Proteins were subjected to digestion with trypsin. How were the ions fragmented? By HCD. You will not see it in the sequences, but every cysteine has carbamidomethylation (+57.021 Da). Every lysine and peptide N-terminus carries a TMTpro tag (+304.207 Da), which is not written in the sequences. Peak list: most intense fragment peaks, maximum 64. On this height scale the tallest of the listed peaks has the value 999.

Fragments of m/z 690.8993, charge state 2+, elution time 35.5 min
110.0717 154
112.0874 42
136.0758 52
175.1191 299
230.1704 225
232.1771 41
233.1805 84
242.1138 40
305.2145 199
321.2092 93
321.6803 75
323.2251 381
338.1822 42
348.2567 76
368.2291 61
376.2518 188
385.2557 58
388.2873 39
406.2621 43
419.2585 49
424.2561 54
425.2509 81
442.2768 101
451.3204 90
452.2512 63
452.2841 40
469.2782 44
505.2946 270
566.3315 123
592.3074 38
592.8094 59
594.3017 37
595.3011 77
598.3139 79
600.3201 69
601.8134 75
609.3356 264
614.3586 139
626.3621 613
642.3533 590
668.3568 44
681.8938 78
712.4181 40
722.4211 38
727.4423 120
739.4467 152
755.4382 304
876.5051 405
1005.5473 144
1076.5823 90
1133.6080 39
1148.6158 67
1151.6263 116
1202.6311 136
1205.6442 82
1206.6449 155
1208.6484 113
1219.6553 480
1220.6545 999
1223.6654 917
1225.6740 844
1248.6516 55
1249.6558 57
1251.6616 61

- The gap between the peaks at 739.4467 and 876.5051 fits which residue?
  The distance between the peaks is 137.0584, which fits the residue mass of histidine (H), 137.0589.

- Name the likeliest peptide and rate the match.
  AEHIPSGPLR (firm, 99%)

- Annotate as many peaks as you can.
  - imm H, 110.0717
- imm R-NH3, 112.0874
- y1, 175.1191
- internal-PSG, 242.1138
- cleaved tag, 305.2145
- a1, 348.2567
- y3-NH3, 368.2291
- b1, 376.2518
- y3, 385.2557
- y4-NH3, 425.2509
- y4, 442.2768
- internal-PSGPL, 452.2512
- b2, 505.2946
- y6-NH3, 609.3356
- a3, 614.3586
- y6, 626.3621
- b3, 642.3533
- precursor-H2O^2, 681.8938
- y7-NH3, 722.4211
- a4, 727.4423
- y7, 739.4467
- b4, 755.4382
- y8, 876.5051
- y9, 1005.5473

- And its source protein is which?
  Protein PRRC2C (PRRC2C, Q9Y520, Homo sapiens), residues 1228 to 1237.

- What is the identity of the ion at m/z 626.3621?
  m/z: 626.3621 | Ion: y6 | Description: the last 6 residues (PSGPLR), charge 1+